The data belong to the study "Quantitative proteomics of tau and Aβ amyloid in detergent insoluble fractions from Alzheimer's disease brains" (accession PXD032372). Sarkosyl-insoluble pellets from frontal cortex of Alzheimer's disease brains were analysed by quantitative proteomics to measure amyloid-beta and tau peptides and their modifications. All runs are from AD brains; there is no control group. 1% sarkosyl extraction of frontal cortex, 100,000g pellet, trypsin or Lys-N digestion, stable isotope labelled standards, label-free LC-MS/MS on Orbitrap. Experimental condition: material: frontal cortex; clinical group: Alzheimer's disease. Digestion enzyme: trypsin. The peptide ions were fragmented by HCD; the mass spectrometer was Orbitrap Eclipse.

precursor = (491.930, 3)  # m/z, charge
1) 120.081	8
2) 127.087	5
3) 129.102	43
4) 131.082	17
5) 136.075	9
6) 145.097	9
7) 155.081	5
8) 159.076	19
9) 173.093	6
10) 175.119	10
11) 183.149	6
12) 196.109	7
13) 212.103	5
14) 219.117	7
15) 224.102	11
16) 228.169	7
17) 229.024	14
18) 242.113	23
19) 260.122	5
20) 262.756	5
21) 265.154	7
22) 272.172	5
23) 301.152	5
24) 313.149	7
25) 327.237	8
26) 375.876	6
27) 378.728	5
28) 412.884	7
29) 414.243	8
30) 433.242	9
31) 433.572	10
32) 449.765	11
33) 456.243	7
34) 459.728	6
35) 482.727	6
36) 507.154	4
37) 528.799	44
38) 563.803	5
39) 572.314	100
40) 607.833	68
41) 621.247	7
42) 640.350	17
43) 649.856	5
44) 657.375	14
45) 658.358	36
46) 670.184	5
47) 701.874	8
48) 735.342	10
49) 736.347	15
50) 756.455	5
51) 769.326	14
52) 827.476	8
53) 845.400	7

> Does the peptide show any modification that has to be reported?
Modifications to report: none.

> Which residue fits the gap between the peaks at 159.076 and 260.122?
The gap equals 101.046 and corresponds to threonine (T), which has a residue mass of 101.048.

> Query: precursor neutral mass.
The neutral mass is 1472.768 Da, from (m/z − 1.00728) × 3.

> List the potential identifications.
{"ASTASASAAVSAARPR": "high"}

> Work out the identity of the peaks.
131.082 [a2], 145.097 [int(TA-28)], 155.081 [int(TA-18)], 159.076 [b2], 173.093 [int(TA)], 175.119 [y1], 242.113 [b3-18], 260.122 [b3], 272.172 [y2], 301.152 [int(ASAA)], 313.149 [b4-18], 378.728 [y7^2], 414.243 [y8^2], 449.765 [y9^2], 528.799 [y11^2], 563.803 [y12-17^2], 572.314 [y12^2], 607.833 [y13^2], 640.350 [y6-17], 657.375 [y6], 658.358 [y14^2], 701.874 [y15^2], 756.455 [y7], 827.476 [y8]

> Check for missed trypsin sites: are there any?
Missed sites: 0.

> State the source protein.
Serine/threonine-protein kinase MARK2 (MARK2, Q7KZI7), residues 513 to 528.

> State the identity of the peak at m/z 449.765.
m/z 449.765, ion y9^2, the last 9 residues (AAVSAARPR), charge 2+.